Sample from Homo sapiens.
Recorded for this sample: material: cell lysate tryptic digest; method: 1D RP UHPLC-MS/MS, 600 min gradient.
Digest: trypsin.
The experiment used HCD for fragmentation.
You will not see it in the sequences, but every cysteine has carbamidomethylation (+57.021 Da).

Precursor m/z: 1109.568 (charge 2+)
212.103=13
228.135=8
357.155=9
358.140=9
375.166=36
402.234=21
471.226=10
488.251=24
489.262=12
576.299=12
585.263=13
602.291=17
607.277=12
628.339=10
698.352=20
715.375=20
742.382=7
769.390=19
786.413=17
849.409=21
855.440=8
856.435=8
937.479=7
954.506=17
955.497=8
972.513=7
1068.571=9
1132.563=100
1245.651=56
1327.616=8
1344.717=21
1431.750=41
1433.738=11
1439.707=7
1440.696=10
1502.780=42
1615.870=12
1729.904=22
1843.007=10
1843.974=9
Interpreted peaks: {"y4": 402.234, "y5": 489.262, "y6": 576.299, "y8": 849.409, "y11": 1132.563, "y12": 1245.651, "y13": 1344.717, "y14": 1431.750, "y15": 1502.780, "y16": 1615.870, "y17": 1729.904, "y18": 1843.007, "b2": 212.103, "b3": 375.166, "b4": 488.251, "b5": 602.291, "b6": 715.375, "b7": 786.413, "b9": 972.513, "b3-18": 357.155, "b3-17": 358.140, "b4-17": 471.226, "b5-17": 585.263, "b6-17": 698.352, "b7-17": 769.390, "b8-18": 855.440, "b9-18": 954.506, "b10-17": 1068.571, "int(LN)": 228.135}
Possible identities:
  NPYLNLASVLPSVCLSSPASK at M+1 | 0.90
Modifications: only the fixed ones | Explained intensity: 87% | Bonds covered: 13 of 20 | From protein: Ribonucleoprotein PTB-binding 2 (RAVER2, Q9HCJ3) | Position in protein: 582-602 | Species: Homo sapiens | Precursor neutral mass: 2217.121 Da (M+1 peak)